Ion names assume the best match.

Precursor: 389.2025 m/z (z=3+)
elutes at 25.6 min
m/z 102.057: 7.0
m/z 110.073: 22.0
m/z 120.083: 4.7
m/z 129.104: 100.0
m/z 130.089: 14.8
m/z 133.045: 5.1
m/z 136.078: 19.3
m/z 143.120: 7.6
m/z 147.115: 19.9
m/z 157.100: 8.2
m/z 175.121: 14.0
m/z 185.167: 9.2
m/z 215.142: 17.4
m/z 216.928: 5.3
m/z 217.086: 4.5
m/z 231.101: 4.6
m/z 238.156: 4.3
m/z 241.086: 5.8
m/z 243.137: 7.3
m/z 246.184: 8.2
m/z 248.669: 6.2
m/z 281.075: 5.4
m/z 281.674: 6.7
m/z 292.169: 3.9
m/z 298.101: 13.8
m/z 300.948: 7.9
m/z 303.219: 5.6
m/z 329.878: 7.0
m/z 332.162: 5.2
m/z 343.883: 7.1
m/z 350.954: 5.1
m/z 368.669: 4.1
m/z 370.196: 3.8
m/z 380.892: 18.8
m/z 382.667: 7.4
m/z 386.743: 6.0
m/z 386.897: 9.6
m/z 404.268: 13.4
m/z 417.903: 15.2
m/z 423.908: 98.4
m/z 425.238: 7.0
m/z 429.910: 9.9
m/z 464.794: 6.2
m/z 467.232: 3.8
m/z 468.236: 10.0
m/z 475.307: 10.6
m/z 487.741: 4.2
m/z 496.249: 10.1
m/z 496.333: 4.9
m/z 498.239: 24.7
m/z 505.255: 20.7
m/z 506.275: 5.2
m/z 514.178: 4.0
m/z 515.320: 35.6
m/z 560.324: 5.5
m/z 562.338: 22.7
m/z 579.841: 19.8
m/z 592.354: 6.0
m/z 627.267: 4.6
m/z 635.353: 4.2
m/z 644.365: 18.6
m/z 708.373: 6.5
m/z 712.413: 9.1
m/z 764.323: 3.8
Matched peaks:
147.12	y1 +K
246.18	y2 +V
496.33	y4 +LH
248.67	y4²⁺
712.41	y6 +TD
425.24	y7²⁺ +H
505.26	y8²⁺ +C[+57.0215]
370.20	y9³⁺ +V
157.10	b2 +GV
130.09	y1-NH3
496.25	y8-H2O²⁺
129.10	a2
467.23	int. HTDL
514.18	int. C[+57.0215]HTD
110.07	Imm-H
133.05	Imm-C(cam)
Match: GVC[+57.0215]HTDLHVK
P(correct): 0.99
Modifications: carbamidomethylation on C3; Cleavages seen: 7 of 9; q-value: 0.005; Measured neutral mass: 1164.586 Da; Cleavage: one end was not made by the enzyme; Order not fixed by the main ion series: T5-D6, L7-H8

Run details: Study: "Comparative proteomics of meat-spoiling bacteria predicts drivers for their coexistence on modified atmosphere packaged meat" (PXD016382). Sample conditions: material: bacterial cells; medium: meat simulation medium; time: exponential growth phase. The digesting enzyme was trypsin. The instrument in this experiment was Q Exactive HF-X; ions were fragmented by HCD.